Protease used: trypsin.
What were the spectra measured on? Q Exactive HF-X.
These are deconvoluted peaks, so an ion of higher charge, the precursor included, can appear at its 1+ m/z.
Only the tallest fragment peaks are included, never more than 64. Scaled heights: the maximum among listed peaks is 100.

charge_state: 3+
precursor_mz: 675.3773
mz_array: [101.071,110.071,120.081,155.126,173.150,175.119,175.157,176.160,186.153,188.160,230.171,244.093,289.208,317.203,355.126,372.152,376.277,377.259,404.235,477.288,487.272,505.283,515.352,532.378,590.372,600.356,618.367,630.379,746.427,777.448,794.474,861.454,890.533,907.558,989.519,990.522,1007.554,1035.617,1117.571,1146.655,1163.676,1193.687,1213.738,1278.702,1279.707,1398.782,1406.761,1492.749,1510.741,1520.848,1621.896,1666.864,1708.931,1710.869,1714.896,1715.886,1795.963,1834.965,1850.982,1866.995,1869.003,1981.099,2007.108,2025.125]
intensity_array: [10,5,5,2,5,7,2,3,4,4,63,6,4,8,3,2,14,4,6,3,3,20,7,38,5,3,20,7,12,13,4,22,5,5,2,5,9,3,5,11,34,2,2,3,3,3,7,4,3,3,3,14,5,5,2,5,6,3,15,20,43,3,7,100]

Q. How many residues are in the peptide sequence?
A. It contains 13 residues.

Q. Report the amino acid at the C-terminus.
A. K (lysine).

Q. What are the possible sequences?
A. {"(+229.16)-SSTIQDQQLFDRK(+229.16)": "99%"}

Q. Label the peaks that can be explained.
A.
y_1 376.277
y_2 532.378
y_4 794.474
y_5 907.558
y_6 1035.617
y_7 1163.676
y_8 1278.702
y_9 1406.761
b_1 317.203
b_2 404.235
b_3 505.283
b_4 618.367
b_5 746.427
b_6 861.454
b_7 989.519
b_8 1117.571
b_11 1492.749
y_2-NH3 515.352
y_3-NH3 630.379
y_4-NH3 777.448
y_5-NH3 890.533
y_7-NH3 1146.655
b_3-H2O 487.272
b_4-H2O 600.356
a_1 289.208
a_3 477.288
a_4 590.372
internal-QD 244.093
internal-QDQ 372.152
immonium Q 101.071
immonium F 120.081
whole tag 230.171
y_8 isotope 1279.707